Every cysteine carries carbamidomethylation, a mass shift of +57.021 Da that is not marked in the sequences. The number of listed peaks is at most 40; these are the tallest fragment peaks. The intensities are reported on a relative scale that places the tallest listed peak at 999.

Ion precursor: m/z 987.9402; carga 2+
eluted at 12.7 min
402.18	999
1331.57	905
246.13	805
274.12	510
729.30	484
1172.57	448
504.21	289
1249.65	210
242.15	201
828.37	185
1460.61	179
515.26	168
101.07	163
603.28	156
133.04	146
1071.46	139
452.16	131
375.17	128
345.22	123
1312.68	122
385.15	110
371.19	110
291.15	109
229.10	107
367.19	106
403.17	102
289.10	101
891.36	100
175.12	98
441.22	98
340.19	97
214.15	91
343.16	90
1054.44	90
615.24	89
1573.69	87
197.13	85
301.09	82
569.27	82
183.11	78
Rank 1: CLQLEPYNEVCQYMK (0.99)
Modified residues: only the fixed ones
Calculated mass: 1973.8685 Da
Error: -1.4 ppm
Measured neutral mass: 1973.866 Da
Residues the ladder does not order: C1-L2, P6-Y7, N8-E9, Y13-K15
Assignments: 101.07: Imm-Q, 133.04: a1, 214.15: int LQ-CO, 242.15: int LQ, 246.13: a2, 274.12: b2, 289.10: int CQ, 340.19: int LEP, 343.16: int NEV, 371.19: int QLE, 375.17: int PYN, 385.15: b3-NH3, 402.18: b3, 441.22: y3, 452.16: int CQY, 504.21: int EPYN, 515.26: b4, 569.27: y4, 603.28: int PYNEV, 729.30: y5, 828.37: y6, 1054.44: y8-NH3, 1071.46: y8, 1331.57: y10, 1460.61: y11, 1573.69: y12

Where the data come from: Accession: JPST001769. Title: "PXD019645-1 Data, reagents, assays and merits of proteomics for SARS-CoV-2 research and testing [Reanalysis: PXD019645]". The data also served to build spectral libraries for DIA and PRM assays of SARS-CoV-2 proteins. Proteolysis: trypsin. Measurements were performed with Orbitrap Fusion Lumos as the instrument.